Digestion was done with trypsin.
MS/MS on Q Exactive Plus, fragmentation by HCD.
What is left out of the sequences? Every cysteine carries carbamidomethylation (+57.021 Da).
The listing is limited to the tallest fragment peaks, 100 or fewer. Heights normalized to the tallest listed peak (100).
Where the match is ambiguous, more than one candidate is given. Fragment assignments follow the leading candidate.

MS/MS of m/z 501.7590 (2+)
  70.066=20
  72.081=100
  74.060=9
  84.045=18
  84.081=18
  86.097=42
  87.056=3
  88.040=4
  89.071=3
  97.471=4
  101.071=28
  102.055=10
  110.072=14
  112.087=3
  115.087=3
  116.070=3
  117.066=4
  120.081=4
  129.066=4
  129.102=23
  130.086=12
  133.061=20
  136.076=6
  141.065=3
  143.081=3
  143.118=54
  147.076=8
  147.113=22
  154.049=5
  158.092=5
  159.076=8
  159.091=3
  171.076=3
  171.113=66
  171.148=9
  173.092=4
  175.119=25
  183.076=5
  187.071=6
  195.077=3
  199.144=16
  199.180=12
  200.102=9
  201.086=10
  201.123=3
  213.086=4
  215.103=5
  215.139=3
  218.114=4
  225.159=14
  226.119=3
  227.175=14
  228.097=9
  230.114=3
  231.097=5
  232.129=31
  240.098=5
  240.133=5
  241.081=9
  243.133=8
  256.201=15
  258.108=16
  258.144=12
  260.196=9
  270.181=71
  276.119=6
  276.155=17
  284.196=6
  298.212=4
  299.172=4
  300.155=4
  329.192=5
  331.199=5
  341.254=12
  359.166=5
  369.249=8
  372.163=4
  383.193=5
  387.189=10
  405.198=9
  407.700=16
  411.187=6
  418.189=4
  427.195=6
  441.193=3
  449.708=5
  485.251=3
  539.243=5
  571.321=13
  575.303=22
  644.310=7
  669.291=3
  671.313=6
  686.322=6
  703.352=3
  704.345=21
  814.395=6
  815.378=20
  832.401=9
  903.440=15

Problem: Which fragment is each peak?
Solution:
72.081	immonium V
84.045	immonium E-H2O
84.081	immonium K-NH3
86.097	immonium L/I
101.071	immonium Q
102.055	immonium E
129.102	y1-H2O
130.086	y1-NH3
143.118	a2
147.113	y1
159.076	internal EG-CO
171.113	b2
187.071	internal EG
200.102	internal AQ
215.139	internal LE-CO
230.114	internal QE-CO
240.098	internal QE-H2O
243.133	internal LE
258.108	internal QE
258.144	y2-H2O
276.155	y2
299.172	b3
300.155	internal EGL
387.189	y3-H2O
405.198	y3
407.700	y7-H2O²⁺
411.187	b4-NH3
575.303	y5
704.345	y6
814.395	y7-H2O
815.378	y7-NH3
832.401	y7
903.440	y8

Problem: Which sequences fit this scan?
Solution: VAQEGLEEK, confident, 99%

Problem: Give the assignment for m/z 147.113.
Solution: Peak at m/z 147.113, assigned y1: the last residue (K), charge 1+.

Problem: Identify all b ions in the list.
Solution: b2 and b3.

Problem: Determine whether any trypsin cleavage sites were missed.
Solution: None.

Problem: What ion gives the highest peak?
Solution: For m/z 72.081, the assignment is immonium V: the immonium ion of valine.